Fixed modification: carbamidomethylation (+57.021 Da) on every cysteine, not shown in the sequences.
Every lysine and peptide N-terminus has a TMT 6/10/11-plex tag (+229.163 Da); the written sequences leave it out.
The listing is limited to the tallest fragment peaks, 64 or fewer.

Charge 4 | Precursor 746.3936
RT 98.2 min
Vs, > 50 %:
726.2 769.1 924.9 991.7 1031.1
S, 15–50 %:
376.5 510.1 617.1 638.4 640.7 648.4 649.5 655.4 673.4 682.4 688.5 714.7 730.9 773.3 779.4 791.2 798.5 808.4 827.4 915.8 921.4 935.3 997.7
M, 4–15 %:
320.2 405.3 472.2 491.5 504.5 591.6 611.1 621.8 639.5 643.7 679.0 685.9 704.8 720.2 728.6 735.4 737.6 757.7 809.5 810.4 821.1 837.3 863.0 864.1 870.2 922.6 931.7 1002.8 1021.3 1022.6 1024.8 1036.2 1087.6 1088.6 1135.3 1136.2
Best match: TTPM[+15.9949]DSTGVPHILEHTVLCGSQK (99%)
Calculated mass: 2981.5356 Da; Intensity explained: 21%; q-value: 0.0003; Protein match: Presequence protease, mitochondrial (PITRM1, Q5JRX3); Location: 94-116; Precursor neutral mass: 2981.545 Da; Order not shown by the fragments: T1-T7, G8-V9, P10-E14, T16-V17, G20-K23
Matched peaks: {"y14³⁺ or b10²⁺": 617.1, "y4": 648.4, "b13²⁺ or y12-H2O²⁺": 798.5, "y5": 808.4, "y5+i": 809.5, "b14²⁺": 863.0, "y6": 921.4, "y6+i": 922.6, "y14²⁺": 924.9, "b15²⁺": 931.7, "y16²⁺": 1002.8, "b17-H2O²⁺": 1022.6}

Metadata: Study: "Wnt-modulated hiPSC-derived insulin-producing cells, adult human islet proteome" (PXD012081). Derived from Homo sapiens. Recorded for this sample: run type: fraction series; material: hiPSC-derived pancreatic endocrine cells and adult pancreatic islets (mixed in TMT pool); extract: basic pH reversed-phase peptide fraction. Enzymatic digestion was performed using trypsin. MS instrument: Orbitrap Fusion | fragmentation: CID. MS2 resolution: low (0.5 m/z tolerance).